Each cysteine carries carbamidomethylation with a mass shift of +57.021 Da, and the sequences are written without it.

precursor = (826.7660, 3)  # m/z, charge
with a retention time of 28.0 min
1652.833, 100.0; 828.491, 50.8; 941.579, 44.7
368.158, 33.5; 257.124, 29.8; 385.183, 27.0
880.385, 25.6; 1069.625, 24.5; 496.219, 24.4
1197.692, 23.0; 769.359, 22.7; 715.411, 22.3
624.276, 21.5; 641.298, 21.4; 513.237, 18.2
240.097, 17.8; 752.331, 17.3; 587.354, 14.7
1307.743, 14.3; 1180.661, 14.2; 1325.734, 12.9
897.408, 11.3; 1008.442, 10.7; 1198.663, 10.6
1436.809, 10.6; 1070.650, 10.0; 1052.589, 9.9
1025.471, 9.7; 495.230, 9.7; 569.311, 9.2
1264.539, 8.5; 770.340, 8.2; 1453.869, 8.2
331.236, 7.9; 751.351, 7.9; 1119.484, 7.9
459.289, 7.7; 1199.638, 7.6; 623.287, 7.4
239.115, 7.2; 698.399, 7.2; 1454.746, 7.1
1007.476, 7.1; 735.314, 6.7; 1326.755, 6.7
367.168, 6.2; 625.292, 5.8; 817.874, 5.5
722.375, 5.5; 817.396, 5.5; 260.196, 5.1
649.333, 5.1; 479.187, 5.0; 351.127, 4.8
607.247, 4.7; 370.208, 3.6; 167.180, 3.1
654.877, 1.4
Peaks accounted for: 239.115 (b_2-18) | 240.097 (b_2-17) | 257.124 (b_2) | 260.196 (y_2) | 331.236 (y_3) | 367.168 (b_3-18) | 368.158 (b_3-17) | 370.208 (internal QQL) | 385.183 (b_3) | 459.289 (y_4) | 495.230 (b_4-18) | 496.219 (b_4-17) | 513.237 (b_4) | 587.354 (y_5) | 623.287 (b_5-18) | 624.276 (b_5-17) | 641.298 (b_5) | 654.877 (y_11-17(2+)) | 715.411 (y_6) | 751.351 (b_6-18) | 752.331 (b_6-17) | 769.359 (b_6) | 828.491 (y_7) | 880.385 (b_7-17) | 897.408 (b_7) | 941.579 (y_8) | 1007.476 (b_8-18) | 1008.442 (b_8-17) | 1025.471 (b_8) | 1052.589 (y_9-17) | 1069.625 (y_9) | 1180.661 (y_10-17) | 1197.692 (y_10) | 1325.734 (y_11) | 1436.809 (y_12-17)
Match: QQQQQQQQQQQQLLQQQAIK [firm, 99%]
Mass error: +1.1 ppm; Matched intensity: 70%; Cleavages seen: 17 of 19; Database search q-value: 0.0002; Protein match: LIM and SH3 domain protein Lasp (Lasp, Q8I7C3); Position in protein: 270-289; Taxon: Drosophila melanogaster; Precursor neutral mass: 2477.276 Da

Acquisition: Biological source: Drosophila melanogaster. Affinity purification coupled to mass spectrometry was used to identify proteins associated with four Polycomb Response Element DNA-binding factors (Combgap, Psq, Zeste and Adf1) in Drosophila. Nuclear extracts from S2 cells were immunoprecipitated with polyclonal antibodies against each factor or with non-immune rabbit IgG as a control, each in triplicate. Conditions of this sample: strain: S2 cells; material: nuclear extract; extract: immunoprecipitation eluate. Peptides were generated by digestion with trypsin. The data come from Orbitrap Fusion Lumos.